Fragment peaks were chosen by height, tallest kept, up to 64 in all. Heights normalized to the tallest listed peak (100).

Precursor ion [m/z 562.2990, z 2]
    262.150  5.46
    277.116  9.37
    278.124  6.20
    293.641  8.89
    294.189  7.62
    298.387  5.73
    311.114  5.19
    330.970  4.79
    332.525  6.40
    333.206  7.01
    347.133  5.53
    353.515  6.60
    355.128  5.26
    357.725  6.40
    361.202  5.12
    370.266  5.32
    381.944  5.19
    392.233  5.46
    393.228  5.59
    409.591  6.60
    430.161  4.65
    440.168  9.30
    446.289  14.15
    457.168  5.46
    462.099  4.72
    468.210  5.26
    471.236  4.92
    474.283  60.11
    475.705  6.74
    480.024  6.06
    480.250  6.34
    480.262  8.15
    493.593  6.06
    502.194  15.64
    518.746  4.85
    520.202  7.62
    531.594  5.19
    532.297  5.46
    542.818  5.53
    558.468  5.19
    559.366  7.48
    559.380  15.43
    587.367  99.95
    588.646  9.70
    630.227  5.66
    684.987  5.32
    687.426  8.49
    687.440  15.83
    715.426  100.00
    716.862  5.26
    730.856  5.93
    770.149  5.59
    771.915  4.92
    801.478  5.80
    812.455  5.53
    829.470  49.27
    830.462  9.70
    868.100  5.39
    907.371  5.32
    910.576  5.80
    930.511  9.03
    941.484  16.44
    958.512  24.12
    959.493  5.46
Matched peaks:
* 361.202 = b3 +RGF
* 474.283 = b4 +L
* 587.367 = b5 +L
* 294.189 = b5(2+)
* 715.426 = b6 +Q
* 829.470 = b7 +N
* 958.512 = b8 +E
* 277.116 = y2-18
* 520.202 = y4-17
* 941.484 = b8-17
* 333.206 = a3
* 446.289 = a4
* 801.478 = a7
Match: RGFLLQNEF
Confidence: 0.99
Modifications: none; Molecular formula: C52H78N14O14; Monoisotopic mass: 1122.5822 Da; Mass error: +1.1 ppm; Matched intensity: 54%; Bonds covered: 6 of 8; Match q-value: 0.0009; Species: Mus musculus

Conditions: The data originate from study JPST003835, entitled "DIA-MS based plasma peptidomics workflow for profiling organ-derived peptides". Sampled organism(s): Mus musculus. Conditions of this sample: material: plasma; extract: endogenous peptide extract. The peptides went into the measurement without being digested by a protease. The spectra were recorded on timsTOF HT.